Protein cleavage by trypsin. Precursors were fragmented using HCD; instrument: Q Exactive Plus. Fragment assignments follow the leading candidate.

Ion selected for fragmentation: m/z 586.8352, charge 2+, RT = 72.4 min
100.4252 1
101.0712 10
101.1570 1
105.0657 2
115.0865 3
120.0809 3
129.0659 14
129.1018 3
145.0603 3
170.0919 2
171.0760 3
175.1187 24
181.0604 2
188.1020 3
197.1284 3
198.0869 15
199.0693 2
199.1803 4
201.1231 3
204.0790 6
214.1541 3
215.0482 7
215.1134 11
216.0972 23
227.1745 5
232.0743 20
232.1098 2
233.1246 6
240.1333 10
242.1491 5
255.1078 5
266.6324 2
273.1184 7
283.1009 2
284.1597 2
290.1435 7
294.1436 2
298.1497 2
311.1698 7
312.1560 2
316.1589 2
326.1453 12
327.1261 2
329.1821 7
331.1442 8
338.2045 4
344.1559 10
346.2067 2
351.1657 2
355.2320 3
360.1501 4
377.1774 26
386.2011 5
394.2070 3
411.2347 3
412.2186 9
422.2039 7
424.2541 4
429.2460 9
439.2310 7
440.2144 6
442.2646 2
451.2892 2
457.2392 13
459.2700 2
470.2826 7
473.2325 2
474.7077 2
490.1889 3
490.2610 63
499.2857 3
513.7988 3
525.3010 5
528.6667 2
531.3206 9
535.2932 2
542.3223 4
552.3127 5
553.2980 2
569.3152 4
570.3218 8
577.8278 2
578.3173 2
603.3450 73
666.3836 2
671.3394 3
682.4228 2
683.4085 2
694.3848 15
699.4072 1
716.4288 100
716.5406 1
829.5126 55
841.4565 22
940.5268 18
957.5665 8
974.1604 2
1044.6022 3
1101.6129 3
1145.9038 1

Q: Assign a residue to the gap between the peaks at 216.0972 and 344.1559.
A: The two peaks differ by 128.0587; this matches glutamine (Q), residue mass 128.0586.

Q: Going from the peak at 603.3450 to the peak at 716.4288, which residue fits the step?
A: Peak-to-peak difference 113.0838; matches leucine or isoleucine (L/I), residue mass 113.0841.

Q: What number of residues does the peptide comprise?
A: It contains 11 residues.

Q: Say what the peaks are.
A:
- 175.12: y1 +R
- 290.14: y2 +D
- 377.18: y3 +S
- 490.26: y4 +L
- 603.35: y5 +I
- 716.43: y6 +L
- 829.51: y7 +L
- 957.57: y8 +Q
- 1044.60: y9 +S
- 129.07: b2 +AG
- 216.10: b3 +S
- 344.16: b4 +Q
- 457.24: b5 +L
- 570.32: b6 +L
- 683.41: b7 +I
- 273.12: y2-NH3
- 360.15: y3-NH3
- 473.23: y4-NH3
- 699.41: y6-NH3
- 470.28: y8-H2O 2+
- 513.80: y9-H2O 2+
- 198.09: b3-H2O
- 326.15: b4-H2O
- 327.13: b4-NH3
- 439.23: b5-H2O
- 440.21: b5-NH3
- 552.31: b6-H2O
- 553.30: b6-NH3
- 666.38: b7-NH3
- 101.07: a2
- 188.10: a3
- 316.16: a4
- 429.25: a5
- 577.83: parent-H2O 2+
- 578.32: parent-NH3 2+
- 145.06: int. GS
- 199.18: int. LL-CO
- 201.12: int. LS
- 214.15: int. QL-CO
- 227.17: int. LL
- 242.15: int. QL
- 311.17: int. SQL-H2O
- 329.18: int. SQL
- 355.23: int. QLL
- 386.20: int. GSQL
- 442.26: int. SQLL

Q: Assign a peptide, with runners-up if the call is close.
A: AGSQLLILSDR
Conf.: high